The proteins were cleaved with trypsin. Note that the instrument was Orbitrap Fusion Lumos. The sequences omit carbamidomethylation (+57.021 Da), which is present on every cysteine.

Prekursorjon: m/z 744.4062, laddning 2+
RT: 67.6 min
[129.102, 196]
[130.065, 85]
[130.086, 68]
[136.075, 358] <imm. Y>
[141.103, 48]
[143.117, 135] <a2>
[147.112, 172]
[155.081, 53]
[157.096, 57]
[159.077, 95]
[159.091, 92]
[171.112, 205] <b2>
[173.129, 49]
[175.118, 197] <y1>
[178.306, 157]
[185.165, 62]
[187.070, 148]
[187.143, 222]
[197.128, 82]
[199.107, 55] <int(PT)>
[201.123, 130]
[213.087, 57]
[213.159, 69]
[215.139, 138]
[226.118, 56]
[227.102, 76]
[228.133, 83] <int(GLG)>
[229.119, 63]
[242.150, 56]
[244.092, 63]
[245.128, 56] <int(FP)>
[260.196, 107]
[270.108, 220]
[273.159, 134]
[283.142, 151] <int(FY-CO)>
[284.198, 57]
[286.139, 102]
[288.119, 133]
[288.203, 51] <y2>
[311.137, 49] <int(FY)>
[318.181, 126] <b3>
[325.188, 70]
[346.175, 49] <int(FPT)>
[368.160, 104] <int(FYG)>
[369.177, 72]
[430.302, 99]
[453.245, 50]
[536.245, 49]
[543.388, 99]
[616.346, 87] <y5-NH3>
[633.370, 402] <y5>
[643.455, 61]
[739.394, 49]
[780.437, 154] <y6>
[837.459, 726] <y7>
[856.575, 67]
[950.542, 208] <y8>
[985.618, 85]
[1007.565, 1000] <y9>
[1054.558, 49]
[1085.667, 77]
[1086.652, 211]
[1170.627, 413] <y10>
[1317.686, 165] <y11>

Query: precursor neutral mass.
1486.798 Da = 2 × (m/z − 1.00728).

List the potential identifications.
VAFYGLGFPTFLR
Match probability: 99%
Runners-up: n/a

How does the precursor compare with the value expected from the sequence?
Error +0.4 ppm vs. calculated m/z 744.4059.